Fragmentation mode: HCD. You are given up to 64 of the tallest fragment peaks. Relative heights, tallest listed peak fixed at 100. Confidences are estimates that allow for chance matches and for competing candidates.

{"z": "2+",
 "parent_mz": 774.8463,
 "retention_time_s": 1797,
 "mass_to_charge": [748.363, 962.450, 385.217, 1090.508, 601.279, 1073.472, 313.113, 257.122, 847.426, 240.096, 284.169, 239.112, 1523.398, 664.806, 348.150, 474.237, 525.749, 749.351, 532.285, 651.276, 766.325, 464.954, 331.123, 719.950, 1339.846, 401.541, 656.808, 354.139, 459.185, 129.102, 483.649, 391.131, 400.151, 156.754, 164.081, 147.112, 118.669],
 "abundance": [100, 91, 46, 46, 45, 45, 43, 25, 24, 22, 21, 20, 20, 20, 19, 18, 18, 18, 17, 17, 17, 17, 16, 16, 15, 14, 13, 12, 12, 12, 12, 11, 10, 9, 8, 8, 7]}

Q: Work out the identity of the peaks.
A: y1 (147.112), y2 (284.169), y3 (385.217), y4 (532.285), y6 (748.363), y7 (847.426), y8 (962.450), y9 (1090.508), b3 (331.123), b4 (459.185), y1-H2O (129.102), y9-NH3 (1073.472), y10-NH3^2 (601.279), y11-H2O^2 (664.806), b3-H2O (313.113), parent-NH3^2 (766.325), internal TH (239.112), internal QQ (257.122)

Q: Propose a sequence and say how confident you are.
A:
1. DSQQQDVSEFTHK - 99%

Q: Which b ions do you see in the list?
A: b3 and b4.

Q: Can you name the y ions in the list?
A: y1, y2, y3, y4, y6, y7, y8 and y9.